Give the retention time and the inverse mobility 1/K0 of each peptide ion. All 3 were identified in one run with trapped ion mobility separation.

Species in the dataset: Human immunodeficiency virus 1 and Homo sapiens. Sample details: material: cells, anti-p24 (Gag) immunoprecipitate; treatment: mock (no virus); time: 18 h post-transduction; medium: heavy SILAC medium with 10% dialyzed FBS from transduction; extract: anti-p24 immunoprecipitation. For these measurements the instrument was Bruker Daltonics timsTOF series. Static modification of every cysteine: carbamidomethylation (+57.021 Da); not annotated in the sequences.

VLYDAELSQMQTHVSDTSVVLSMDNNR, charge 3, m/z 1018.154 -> 1/K0 1.230, RT 30.3 min
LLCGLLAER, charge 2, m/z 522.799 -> 1/K0 0.911, RT 24.7 min
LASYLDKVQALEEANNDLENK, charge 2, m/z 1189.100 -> 1/K0 1.301, RT 27.1 min